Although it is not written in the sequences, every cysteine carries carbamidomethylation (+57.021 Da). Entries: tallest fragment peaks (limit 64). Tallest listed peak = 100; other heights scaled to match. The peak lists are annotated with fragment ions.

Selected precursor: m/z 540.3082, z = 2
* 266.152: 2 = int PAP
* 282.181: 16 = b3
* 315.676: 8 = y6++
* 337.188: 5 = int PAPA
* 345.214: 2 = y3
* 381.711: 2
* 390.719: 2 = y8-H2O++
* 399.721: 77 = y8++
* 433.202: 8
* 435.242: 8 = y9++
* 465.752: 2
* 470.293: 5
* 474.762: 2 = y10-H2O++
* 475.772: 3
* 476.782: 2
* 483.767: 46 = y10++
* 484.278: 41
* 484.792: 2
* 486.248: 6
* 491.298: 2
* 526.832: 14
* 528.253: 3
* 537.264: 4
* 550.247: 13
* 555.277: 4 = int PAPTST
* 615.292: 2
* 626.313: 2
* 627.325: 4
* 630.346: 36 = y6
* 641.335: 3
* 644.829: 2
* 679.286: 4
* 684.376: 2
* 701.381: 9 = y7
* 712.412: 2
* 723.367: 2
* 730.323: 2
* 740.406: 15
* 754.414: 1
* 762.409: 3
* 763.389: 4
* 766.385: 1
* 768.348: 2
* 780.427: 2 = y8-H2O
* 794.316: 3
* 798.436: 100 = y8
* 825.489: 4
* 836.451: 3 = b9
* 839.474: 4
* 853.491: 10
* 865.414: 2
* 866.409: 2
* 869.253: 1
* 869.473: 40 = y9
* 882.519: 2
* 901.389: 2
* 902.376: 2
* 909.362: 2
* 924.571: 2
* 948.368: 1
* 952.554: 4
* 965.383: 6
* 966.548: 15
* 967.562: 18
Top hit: IPAPAPTSTPK
Estimated probability: 99%
PTMs: none; Monoisotopic mass: 1078.6023 Da; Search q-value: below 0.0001; Protein match: PspA (MXAN_1890, Q1DB38); Precursor neutral mass: 1078.602 Da; Order not shown by the fragments: P6-S8, P10-K11
Another precursor seems to contribute: LGNDEPM[+15.9949]MR/2 at m/z 539.74, with y4 550.247, y5 679.286, y6 794.316, y8 965.383

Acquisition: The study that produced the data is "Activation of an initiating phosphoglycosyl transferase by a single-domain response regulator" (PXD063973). This sample is of Myxococcus xanthus DK 1622 origin. Experimental condition: strain: DK1622 background; material: cells. Protease: trypsin. The measurements used Orbitrap Exploris 480 as the mass spectrometer and HCD for fragmentation.